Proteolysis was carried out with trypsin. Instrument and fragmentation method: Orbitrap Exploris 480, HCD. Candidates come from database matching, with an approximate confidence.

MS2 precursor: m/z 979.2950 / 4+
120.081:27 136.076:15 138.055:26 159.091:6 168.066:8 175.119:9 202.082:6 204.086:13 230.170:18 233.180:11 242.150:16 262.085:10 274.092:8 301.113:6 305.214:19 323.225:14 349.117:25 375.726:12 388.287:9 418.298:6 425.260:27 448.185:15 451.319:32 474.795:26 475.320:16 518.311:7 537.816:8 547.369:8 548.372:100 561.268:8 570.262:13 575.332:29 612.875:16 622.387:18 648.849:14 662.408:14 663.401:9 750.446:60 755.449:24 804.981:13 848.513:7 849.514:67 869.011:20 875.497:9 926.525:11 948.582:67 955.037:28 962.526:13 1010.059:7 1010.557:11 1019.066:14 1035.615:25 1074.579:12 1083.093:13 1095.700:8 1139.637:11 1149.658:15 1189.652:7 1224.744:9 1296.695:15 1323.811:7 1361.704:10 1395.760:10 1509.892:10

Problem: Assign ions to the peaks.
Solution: 451.319 -> y1 | 548.372 -> y2 | 663.401 -> y3 | 1095.700 -> y4 | 1224.744 -> y5 | 612.875 -> y5++ | 1323.811 -> y6 | 662.408 -> y6++ | 1509.892 -> y7 | 755.449 -> y7++ | 804.981 -> y8++ | 869.011 -> y9++ | 926.525 -> y10++ | 955.037 -> y11++ | 1019.066 -> y12++ | 1083.093 -> y13++ | 1139.637 -> y14++ | 475.320 -> b2 | 622.387 -> b3 | 750.446 -> b4 | 849.514 -> b5 | 948.582 -> b6 | 1035.615 -> b7 | 1149.658 -> b9 | 1296.695 -> b10 | 1395.760 -> b11 | 1010.059 -> y12-H2O++ | 1010.557 -> y12-NH3++ | 1074.579 -> y13-NH3++ | 202.082 -> int(SGG) | 242.150 -> int(LQ) | 262.085 -> int(GGM(ox)) | 301.113 -> int(QGD) | 349.117 -> int(SGGM(ox)) | 120.081 -> Imm-F | 159.091 -> Imm-W | 305.214 -> intact tag

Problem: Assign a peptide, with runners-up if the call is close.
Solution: (tmtpro)-GLFQVVSGGM(ox)VLQLQQGDQVWVEK(tmtpro)DPK(tmtpro)
Reliability: 99%
Other possibilities: none

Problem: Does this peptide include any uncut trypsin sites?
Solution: Cleavage did not occur after K24; the total is 1.

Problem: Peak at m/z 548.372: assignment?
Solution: For m/z 548.372, the assignment is y2: the last 2 residues (PK), charge 1+.

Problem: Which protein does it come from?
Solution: Complement C1q subcomponent subunit A (C1QA, P02745), residues 196 to 222.

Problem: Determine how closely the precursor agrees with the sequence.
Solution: m/z calculated: 979.2971. Resulting error: -2.2 ppm.